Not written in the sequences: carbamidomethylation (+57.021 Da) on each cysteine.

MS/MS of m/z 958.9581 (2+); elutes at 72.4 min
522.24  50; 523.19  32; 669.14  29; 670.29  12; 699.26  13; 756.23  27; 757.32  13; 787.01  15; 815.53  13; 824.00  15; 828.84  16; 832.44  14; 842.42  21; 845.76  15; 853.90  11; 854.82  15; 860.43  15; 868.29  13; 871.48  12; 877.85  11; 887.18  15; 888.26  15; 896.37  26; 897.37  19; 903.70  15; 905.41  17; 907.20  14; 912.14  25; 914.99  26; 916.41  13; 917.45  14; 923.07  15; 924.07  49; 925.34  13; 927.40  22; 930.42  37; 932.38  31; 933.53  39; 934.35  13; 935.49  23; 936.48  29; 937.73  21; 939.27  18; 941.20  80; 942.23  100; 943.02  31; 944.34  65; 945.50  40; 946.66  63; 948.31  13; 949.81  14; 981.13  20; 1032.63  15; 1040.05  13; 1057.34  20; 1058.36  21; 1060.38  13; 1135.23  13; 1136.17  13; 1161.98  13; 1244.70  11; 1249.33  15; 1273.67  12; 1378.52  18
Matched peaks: 522.24 (y4); 669.14 (y5); 756.23 (y6); 887.18 (y7); 944.34 (y8); 1057.34 (y9); 860.43 (b9); 949.81 (parent-H2O++); 670.29 (y5 isotope); 757.32 (y6 isotope); 945.50 (y8 isotope)
Best match: ASDLDTASVLGMSFPSYR (90%)
Elemental formula: C83H129N21O29S | Calculated mass: 1915.8986 Da | Cleavages seen: 6 of 17 | Residues the ladder does not order: A1-V9, P15-R18

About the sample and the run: The peptides result from digestion with trypsin. Fragmentation method: CID. Low-resolution MS/MS; allow 0.5 m/z on fragment masses.